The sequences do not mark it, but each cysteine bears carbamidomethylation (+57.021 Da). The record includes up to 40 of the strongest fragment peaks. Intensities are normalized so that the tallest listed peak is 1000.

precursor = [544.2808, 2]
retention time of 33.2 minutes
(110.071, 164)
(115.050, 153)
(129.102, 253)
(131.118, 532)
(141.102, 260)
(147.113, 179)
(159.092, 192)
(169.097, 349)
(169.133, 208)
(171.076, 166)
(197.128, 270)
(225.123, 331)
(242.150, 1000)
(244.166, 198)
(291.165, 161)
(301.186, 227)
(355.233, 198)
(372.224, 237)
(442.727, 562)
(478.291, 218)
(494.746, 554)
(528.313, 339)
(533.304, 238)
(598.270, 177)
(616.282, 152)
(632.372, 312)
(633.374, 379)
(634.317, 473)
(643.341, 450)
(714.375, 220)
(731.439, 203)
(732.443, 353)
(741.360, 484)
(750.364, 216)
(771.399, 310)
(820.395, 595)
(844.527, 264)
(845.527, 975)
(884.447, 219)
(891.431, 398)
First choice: VPAWGSGNATK
How sure: 0.99
Modifications: none; Calculated mass: 1086.5458 Da; Cleavages seen: 5 of 10; Protein match: Vigilin (A0A0F7SKU2); Precursor neutral mass: 1086.547 Da; Residues whose order the peaks leave open: G5-T10
Fragment ions:
m/z 820.395: y8
m/z 494.746: y10^2+
m/z 634.317: y7
m/z 891.431: y9
m/z 197.128: b2
m/z 129.102: y1-18
m/z 301.186: y3-18
m/z 169.133: a2
m/z 159.092: imm(W)
m/z 147.113: y1

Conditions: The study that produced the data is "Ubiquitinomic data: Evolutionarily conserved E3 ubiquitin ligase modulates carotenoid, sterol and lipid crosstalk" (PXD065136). Organism(s): Phaffia rhodozyma. The sample: strain: CBS 6938; genotype: wild type; material: cells; time: 12 h culture; extract: K-ε-GG ubiquitin remnant peptide enrichment. The digestion used trypsin. Run on Q Exactive HF-X, fragmented with HCD.